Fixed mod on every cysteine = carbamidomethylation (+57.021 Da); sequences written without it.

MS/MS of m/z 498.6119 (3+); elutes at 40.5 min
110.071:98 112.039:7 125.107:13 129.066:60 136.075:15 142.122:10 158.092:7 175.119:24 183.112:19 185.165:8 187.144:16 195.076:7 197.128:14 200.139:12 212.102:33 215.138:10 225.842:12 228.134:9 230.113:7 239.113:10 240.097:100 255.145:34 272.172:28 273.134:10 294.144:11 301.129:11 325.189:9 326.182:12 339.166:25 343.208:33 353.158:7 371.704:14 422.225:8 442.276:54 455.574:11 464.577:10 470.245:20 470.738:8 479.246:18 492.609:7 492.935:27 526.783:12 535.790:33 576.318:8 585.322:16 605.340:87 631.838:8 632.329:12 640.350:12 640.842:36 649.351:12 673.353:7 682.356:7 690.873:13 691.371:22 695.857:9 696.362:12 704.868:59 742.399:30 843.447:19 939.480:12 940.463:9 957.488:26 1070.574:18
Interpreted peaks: 175.119: y1 +R, 272.172: y2 +P, 343.208: y3 +A, 442.276: y4 +V, 605.340: y5 +Y, 742.399: y6 +H, 371.704: y6(2+), 843.447: y7 +T, 422.225: y7(2+), 957.488: y8 +N, 479.246: y8(2+), 1070.574: y9 +L, 535.790: y9(2+), 585.322: y10(2+) +V, 649.351: y11(2+) +Q, 690.873: y12(2+) +T(-18.01), 197.128: b2 +LT(-18.01), 325.189: b3 +Q, 526.783: b9(2+), 576.318: b10(2+) +V, 158.092: y1-NH3, 255.145: y2-NH3, 326.182: y3-NH3, 939.480: y8-H2O, 940.463: y8-NH3, 470.245: y8-H2O(2+), 470.738: y8-NH3(2+), 640.350: y11-H2O(2+), 640.842: y11-NH3(2+), 682.356: y12-NH3(2+), 492.609: parent-H2O(3+), 492.935: parent-NH3(3+), 200.139: int(QV-CO), 212.102: int(T(-18.01)Q), 228.134: int(QV), 239.113: int(TH), 273.134: int(HY-CO), 301.129: int(HY), 353.158: int(NTH), 110.071: H immonium, 136.075: Y immonium, 691.371: y12(2+)+i
Candidates, best first:
  LT(-18.01)QVLNTHYVAPR, medium

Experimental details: organism=Homo sapiens. Sample conditions: strain: Expi293F; material: purified recombinant PBAF complex bound to acetylated nucleosome; treatment: DSS cross-linking with ADP-BeF3. The protease used was trypsin. Fragmentation: HCD; instrument: Q Exactive.